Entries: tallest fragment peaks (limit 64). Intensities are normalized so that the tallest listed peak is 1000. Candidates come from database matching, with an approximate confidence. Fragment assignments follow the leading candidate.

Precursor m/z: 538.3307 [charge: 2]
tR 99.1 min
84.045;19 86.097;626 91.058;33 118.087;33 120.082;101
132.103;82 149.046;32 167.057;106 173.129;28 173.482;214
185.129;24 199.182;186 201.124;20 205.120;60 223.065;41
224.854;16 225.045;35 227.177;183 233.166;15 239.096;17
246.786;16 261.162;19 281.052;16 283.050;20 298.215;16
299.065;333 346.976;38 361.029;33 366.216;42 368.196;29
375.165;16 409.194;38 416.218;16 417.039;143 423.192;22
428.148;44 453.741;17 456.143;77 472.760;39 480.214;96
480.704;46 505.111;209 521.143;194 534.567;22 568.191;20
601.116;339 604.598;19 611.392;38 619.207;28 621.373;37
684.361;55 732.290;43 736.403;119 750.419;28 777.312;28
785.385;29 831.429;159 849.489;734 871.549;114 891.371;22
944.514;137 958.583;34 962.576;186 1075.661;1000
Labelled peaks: {"86.097": "L/I immonium", "118.087": "y1", "120.082": "F immonium", "199.182": "a2", "205.120": "y2", "227.177": "b2", "611.392": "b5", "621.373": "y5", "736.403": "y6", "849.489": "y7", "871.549": "b7", "958.583": "b8", "962.576": "y8", "1075.661": "precursor"}
Possible sequences:
1) ILLDRLFSV - 99%
Molecular formula: C51H86N12O13 | Mass error: +2.9 ppm | Bond coverage: 7 of 8 | Observed mass: 1074.647 Da | Order not shown by the fragments: L6-F7

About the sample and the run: Sample origin: Homo sapiens. The study characterises the HLA class I immunopeptidome of an Ewing sarcoma cell line expressing HLA-A*02:01 to find presented epitopes of the tumour-associated antigen LOXHD1. Cells were analysed before and after interferon gamma exposure, and the eluted peptides were fractionated into pools before LC-MS. Conditions of this sample: run type: fraction series; strain: SK-N-MC expressing HLA-A*02:01; material: cells; health: Ewing sarcoma; treatment: untreated; extract: HLA class I peptides (bb7.2 immunoprecipitation); fraction: 6. Protease: none. Which instrument? Orbitrap Fusion.